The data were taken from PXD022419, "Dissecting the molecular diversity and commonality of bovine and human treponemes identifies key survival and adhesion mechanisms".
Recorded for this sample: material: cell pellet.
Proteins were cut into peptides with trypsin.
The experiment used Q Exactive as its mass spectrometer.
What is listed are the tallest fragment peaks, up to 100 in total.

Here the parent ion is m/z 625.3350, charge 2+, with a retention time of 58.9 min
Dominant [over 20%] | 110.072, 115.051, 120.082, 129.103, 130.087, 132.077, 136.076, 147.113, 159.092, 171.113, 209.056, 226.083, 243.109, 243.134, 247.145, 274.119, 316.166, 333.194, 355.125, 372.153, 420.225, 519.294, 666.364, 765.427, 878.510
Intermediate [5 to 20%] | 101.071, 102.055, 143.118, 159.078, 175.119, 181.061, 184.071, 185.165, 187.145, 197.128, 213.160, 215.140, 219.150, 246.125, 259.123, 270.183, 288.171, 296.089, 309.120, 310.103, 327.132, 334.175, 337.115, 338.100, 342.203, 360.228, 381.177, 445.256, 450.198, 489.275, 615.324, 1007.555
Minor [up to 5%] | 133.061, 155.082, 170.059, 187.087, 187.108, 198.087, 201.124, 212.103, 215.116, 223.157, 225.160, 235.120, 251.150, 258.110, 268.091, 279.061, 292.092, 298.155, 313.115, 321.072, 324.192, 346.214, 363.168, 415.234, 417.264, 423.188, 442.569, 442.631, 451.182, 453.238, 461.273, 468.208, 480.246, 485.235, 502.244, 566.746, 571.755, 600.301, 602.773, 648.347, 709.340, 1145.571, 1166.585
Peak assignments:
147.113 → y1
333.194 → y2
420.225 → y3
519.294 → y4
666.364 → y5
765.427 → y6
878.510 → y7
1007.555 → y8
243.109 → b2
372.153 → b3
485.235 → b4
129.103 → y1-H2O
130.087 → y1-NH3
316.166 → y2-NH3
648.347 → y5-H2O
226.083 → b2-NH3
355.125 → b3-NH3
468.208 → b4-NH3
215.116 → a2
185.165 → internal LV-CO
187.108 → internal VS
213.160 → internal LV
215.140 → internal EL-CO
219.150 → internal VF-CO
243.134 → internal EL
246.125 → internal SW-CO
247.145 → internal VF
258.110 → internal QE
274.119 → internal SW
324.192 → internal ELV-H2O
334.175 → internal FVS
342.203 → internal ELV
346.214 → internal VFV
360.228 → internal LVF
489.275 → internal ELVF
101.071 → Imm-Q
102.055 → Imm-E
120.082 → Imm-F
159.092 → Imm-W
Best candidate: NQELVFVSWK
Match probability: 99%
Monoisotopic mass: 1248.6503 Da | Mass error: +4.1 ppm | Share of listed intensity explained: 63% | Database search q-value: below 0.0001 | Protein: Uncharacterized protein (FUT82_07425, A0A0B7GVD1) | Order not shown by the fragments: N1-Q2